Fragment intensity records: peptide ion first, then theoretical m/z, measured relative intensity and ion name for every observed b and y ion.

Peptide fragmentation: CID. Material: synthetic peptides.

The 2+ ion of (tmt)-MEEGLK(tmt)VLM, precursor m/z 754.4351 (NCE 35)
361.211 = 70 b1 | 490.253 = 140 b2 | 573.833 = 729 b6(2+) | 619.296 = 170 b3 | 623.367 = 949 b7(2+) | 676.317 = 90 b4 | 679.910 = 999 b8(2+) | 719.469 = 80 y4 | 789.401 = 70 b5 | 832.553 = 30 y5 |
889.574 = 180 y6 | 1018.617 = 120 y7 | 1146.659 = 20 b6 | 1147.659 = 110 y8

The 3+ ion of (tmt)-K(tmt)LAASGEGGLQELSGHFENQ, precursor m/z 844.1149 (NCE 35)
261.119 = 31 y2 | 294.218 = 31 b1(2+) | 350.760 = 31 b2(2+) | 386.278 = 77 b3(2+) | 421.797 = 61 b4(2+) | 465.313 = 77 b5(2+) | 466.217 = 31 y8(2+) | 493.824 = 61 b6(2+) | 537.230 = 61 y4 | 558.345 = 523 b7(2+) |
587.428 = 215 b1 | 594.768 = 15 y10(2+) | 615.366 = 446 b9(2+) | 651.310 = 31 y11(2+) | 671.908 = 507 b10(2+) | 674.289 = 92 y5 | 679.820 = 77 y12(2+) | 700.512 = 46 b2 | 708.331 = 77 y13(2+) | 731.311 = 138 y6 |
735.938 = 354 b11(2+) | 771.549 = 169 b3 | 772.852 = 31 y14(2+) | 800.459 = 999 b12(2+) | 801.363 = 538 y15(2+) | 818.343 = 215 y7 | 857.001 = 507 b13(2+) | 900.517 = 477 b14(2+) | 915.916 = 31 y18(2+) | 929.028 = 215 b15(2+) |
929.618 = 215 b5 | 931.427 = 138 y8 | 986.640 = 31 b6 | 997.557 = 307 b16(2+) | 1060.469 = 92 y9 | 1071.091 = 154 b17(2+) | 1115.682 = 108 b7 | 1135.613 = 415 b18(2+) | 1172.704 = 46 b8 | 1188.528 = 123 y10 |
1192.634 = 246 b19(2+) | 1229.725 = 46 b9 | 1342.809 = 61 b10 | 1358.634 = 15 y12 | 1415.655 = 61 y13

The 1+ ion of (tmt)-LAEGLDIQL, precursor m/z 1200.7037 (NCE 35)
343.254 = 10 b1 | 414.291 = 40 b2 | 543.334 = 130 b3 | 600.355 = 70 b4 | 713.440 = 120 b5 | 828.466 = 999 b6 | 858.457 = 20 y8 | 941.551 = 480 b7 | 1069.609 = 589 b8

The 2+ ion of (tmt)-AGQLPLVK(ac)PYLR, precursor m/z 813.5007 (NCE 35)
288.203 = 10 y2 | 301.207 = 120 b1 | 358.229 = 150 b2 | 451.266 = 10 y3 | 486.287 = 999 b3 | 514.319 = 40 y8(2+) | 539.845 = 20 b8(2+) | 548.319 = 360 y4 | 570.861 = 10 y9(2+) | 588.371 = 10 b9(2+) |
599.371 = 909 b4 | 696.424 = 50 b5 | 718.425 = 230 y5 | 817.493 = 20 y6 | 908.577 = 250 b7 | 930.577 = 40 y7 | 1027.630 = 989 y8 | 1078.682 = 330 b8 | 1140.714 = 150 y9 | 1268.772 = 20 y10 |
1325.794 = 80 y11 | 1338.798 = 10 b10 | 1451.882 = 40 b11

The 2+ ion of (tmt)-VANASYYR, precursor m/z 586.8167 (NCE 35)
175.119 = 180 y1 | 329.239 = 390 b1 | 330.161 = 40 y5(2+) | 338.182 = 50 y2 | 400.276 = 170 b2 | 422.701 = 20 y7(2+) | 501.246 = 130 y3 | 514.319 = 350 b3 | 659.315 = 150 y5 | 672.388 = 519 b5 |
773.358 = 250 y6 | 835.451 = 849 b6 | 844.395 = 999 y7 | 998.514 = 569 b7

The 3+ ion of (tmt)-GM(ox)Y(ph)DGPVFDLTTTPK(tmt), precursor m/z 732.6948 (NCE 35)
376.276 = 270 y1 | 434.227 = 10 b2 | 473.328 = 999 y2 | 502.795 = 10 y7(2+) | 574.376 = 160 y3 | 576.329 = 40 y8(2+) | 625.863 = 20 y9(2+) | 674.390 = 30 y10(2+) | 675.424 = 140 y4 | 677.257 = 50 b3 |
702.900 = 60 y11(2+) | 760.414 = 20 y12(2+) | 776.472 = 100 y5 | 792.284 = 20 b4 | 849.305 = 10 b5 | 889.556 = 10 y6 | 1004.583 = 10 y7 | 1045.426 = 50 b7 | 1192.495 = 20 b8 | 1307.522 = 40 b9 |
1420.606 = 10 b10

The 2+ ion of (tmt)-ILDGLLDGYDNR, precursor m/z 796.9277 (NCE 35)
289.162 = 330 y2 | 343.254 = 120 b1 | 370.154 = 10 y6(2+) | 404.189 = 10 y3 | 456.338 = 90 b2 | 571.365 = 969 b3 | 624.274 = 999 y5 | 625.804 = 170 y11(2+) | 628.387 = 50 b4 | 739.301 = 60 y6 |
741.471 = 140 b5 | 852.385 = 60 y7 | 854.555 = 110 b6 | 965.469 = 10 y8 | 969.582 = 869 b7 | 1022.490 = 789 y9 | 1026.603 = 40 b8 | 1137.517 = 100 y10 | 1189.667 = 40 b9 | 1250.601 = 150 y11 |
1304.694 = 470 b10 | 1418.736 = 40 b11

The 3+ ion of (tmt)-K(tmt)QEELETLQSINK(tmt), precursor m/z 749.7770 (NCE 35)
358.247 = 29 b2(2+) | 409.750 = 59 y5(2+) | 587.428 = 88 b1 | 603.403 = 29 y3 | 637.880 = 353 y9(2+) | 702.401 = 264 y10(2+) | 779.448 = 118 b9(2+) | 818.493 = 999 y5 | 822.964 = 970 b10(2+) | 844.529 = 59 b3 |
879.506 = 558 b11(2+) | 931.577 = 323 y6 | 936.528 = 294 b12(2+) | 973.572 = 88 b4 | 1032.625 = 294 y7 | 1086.656 = 88 b5 | 1161.668 = 88 y8 | 1215.698 = 147 b6 | 1274.752 = 59 y9 | 1316.746 = 88 b7 |
1403.794 = 29 y10 | 1429.830 = 118 b8

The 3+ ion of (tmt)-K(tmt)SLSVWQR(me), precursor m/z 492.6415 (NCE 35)
159.100 = 50 y2(2+) | 189.135 = 220 y1 | 252.140 = 20 y3(2+) | 294.218 = 140 b1(2+) | 301.674 = 10 y4(2+) | 317.193 = 20 y2 | 337.734 = 240 b2(2+) | 394.276 = 330 b3(2+) | 437.792 = 539 b4(2+) | 445.248 = 10 y7(2+) |
487.326 = 649 b5(2+) | 503.272 = 110 y3 | 580.366 = 529 b6(2+) | 587.428 = 20 b1 | 602.341 = 100 y4 | 644.395 = 999 b7(2+) | 674.460 = 50 b2 | 689.373 = 310 y5 | 787.544 = 10 b3 | 802.457 = 70 y6 |
874.576 = 30 b4 | 889.489 = 140 y7 | 973.645 = 40 b5 | 1159.724 = 30 b6

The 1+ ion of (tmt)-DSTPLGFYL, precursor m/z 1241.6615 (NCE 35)
345.197 = 20 b1 | 432.229 = 70 b2 | 533.277 = 380 b3 | 612.339 = 30 y5 | 630.330 = 10 b4 | 709.392 = 190 y6 | 743.414 = 290 b5 | 800.435 = 450 b6 | 810.440 = 30 y7 | 897.472 = 20 y8 |
947.504 = 999 b7 | 1110.567 = 909 b8

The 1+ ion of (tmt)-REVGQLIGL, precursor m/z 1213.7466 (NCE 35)
386.271 = 234 b1 | 515.314 = 191 b2 | 614.382 = 149 b3 | 671.404 = 319 b4 | 799.462 = 468 b5 | 828.483 = 21 y8 | 912.546 = 425 b6 | 1025.630 = 617 b7 | 1082.652 = 999 b8

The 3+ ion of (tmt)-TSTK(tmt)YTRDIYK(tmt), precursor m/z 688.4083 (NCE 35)
331.218 = 77 b1 | 376.276 = 307 y1 | 438.781 = 77 b4(2+) | 512.803 = 38 y6(2+) | 520.313 = 115 b5(2+) | 539.339 = 230 y2 | 570.837 = 115 b6(2+) | 594.335 = 77 y7(2+) | 648.887 = 346 b7(2+) | 652.423 = 768 y3 |
706.401 = 999 b8(2+) | 762.943 = 230 b9(2+) | 767.450 = 269 y4 | 772.964 = 77 y8(2+) | 823.488 = 154 y9(2+) | 844.475 = 307 b10(2+) | 867.004 = 384 y10(2+) | 876.555 = 115 b4 | 923.551 = 192 y5